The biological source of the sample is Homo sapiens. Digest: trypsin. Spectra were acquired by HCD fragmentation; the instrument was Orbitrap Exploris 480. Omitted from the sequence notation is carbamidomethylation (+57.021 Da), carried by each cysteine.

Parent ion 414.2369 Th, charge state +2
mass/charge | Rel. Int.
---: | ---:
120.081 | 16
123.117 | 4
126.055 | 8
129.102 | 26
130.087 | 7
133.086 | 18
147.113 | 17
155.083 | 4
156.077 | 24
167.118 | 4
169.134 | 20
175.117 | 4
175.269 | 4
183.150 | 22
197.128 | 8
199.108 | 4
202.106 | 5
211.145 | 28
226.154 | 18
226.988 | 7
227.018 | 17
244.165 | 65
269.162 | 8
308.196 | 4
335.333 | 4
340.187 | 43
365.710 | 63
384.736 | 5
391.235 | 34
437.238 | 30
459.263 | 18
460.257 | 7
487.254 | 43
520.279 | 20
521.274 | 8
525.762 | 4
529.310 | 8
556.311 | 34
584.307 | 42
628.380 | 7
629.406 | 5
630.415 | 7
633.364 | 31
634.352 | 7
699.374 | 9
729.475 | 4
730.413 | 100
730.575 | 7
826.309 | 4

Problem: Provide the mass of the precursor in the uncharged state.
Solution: The calculation (m/z − 1.00728) × 2 returns 826.459 Da.

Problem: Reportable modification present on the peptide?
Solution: No reportable modification.

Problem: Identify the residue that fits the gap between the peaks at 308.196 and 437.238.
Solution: Here the gap is 129.042, a match for glutamate (E) with its residue mass of 129.043.

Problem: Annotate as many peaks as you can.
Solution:
- y1, 147.113
- y2, 244.165
- y3, 391.235
- y4, 520.279
- y5, 633.364
- y6, 730.413
- y6++, 365.710
- b3, 308.196
- b4, 437.238
- b5, 584.307
- y1-H2O, 129.102
- y1-NH3, 130.087
- y2-H2O, 226.154
- a2, 167.118
- a5, 556.311
- internal PL-CO, 183.150
- internal PL, 211.145
- internal PLE, 340.187
- internal PLEF, 487.254
- Imm-F, 120.081

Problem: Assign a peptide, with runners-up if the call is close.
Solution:
1. PPLEFPK: 0.99

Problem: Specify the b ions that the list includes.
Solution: b3, b4 and b5.